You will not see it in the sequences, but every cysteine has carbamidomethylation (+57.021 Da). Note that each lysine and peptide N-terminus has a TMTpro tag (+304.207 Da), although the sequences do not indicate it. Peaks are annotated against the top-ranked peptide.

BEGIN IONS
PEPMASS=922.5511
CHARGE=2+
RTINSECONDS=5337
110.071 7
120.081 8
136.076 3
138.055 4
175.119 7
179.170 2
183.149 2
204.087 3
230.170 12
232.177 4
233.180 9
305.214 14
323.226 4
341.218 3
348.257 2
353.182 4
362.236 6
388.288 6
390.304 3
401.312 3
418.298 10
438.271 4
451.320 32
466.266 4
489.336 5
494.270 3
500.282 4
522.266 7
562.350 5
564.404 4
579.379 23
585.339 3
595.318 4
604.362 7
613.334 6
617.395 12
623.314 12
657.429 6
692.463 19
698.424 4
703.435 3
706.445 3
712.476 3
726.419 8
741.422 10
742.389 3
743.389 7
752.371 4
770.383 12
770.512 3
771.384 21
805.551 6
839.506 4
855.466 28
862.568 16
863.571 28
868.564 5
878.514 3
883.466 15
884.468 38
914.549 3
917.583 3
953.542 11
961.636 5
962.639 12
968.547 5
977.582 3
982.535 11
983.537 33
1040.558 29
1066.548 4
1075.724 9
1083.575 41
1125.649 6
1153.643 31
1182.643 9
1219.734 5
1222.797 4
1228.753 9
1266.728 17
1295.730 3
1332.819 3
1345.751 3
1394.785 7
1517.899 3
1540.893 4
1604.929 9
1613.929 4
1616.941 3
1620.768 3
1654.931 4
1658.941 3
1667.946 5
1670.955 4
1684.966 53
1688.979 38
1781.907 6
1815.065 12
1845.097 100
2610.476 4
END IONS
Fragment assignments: 451.320: y1+ +K, 579.379: y2+ +Q, 692.463: y3+ +I, 805.551: y4+ +L, 862.568: y5+ +G, 961.636: y6+ +V, 362.236: b1+ +G, 522.266: b2+ +C, 623.314: b3+ +T, 770.383: b4+ +F, 883.466: b5+ +L, 982.535: b6+ +V, 562.350: y2-NH3+, 752.371: b4-H2O+, 494.270: a2+, 595.318: a3+, 742.389: a4+, 855.466: a5+, 120.081: imm(F), 305.214: tag ion
Best hit: GCTFLVGLIQK, very strong
PTMs: only the fixed ones
Calculated monoisotopic mass: 1843.0887 Da
Precursor mass error: -0.6 ppm
Backbone bonds with an ion: 10 of 10
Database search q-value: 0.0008
Neutral mass: 1843.088 Da
Order not shown by the fragments: none

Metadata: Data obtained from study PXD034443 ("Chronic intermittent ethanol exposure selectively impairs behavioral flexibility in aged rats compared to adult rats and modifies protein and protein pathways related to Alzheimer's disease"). In terms of species, the sample is from Rattus norvegicus. Sample conditions: material: hippocampus; time: aged (70 weeks old at start); tmt mix: ethanol gavage and water gavage rats; fraction: 23. The digesting enzyme was trypsin. The instrument was Q Exactive HF.